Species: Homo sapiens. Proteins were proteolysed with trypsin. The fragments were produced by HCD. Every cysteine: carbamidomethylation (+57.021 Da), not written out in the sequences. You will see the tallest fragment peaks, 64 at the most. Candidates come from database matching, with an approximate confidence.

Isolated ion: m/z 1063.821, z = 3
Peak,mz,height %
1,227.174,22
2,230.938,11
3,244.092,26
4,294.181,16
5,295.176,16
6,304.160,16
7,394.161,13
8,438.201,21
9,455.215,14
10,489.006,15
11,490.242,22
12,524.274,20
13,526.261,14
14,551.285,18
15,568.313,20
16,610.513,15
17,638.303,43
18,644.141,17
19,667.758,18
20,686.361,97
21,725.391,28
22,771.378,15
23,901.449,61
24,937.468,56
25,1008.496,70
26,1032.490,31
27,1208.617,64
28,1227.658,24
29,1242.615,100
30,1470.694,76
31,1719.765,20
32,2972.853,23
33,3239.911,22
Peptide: SGNPVLMGFSSGDGYFENSPLMSQPVWER isolated at M+1
Estimated confidence: 0.85
Not ruled out: something else [0.15]
Monoisotopic mass: 3187.4379 Da
Annotated peaks:
1242.615	y10
686.361	y5
901.449	y7
1032.490	y8
490.242	y3
438.201	b5-NH3
568.313	b6
551.285	b6-NH3
304.160	y2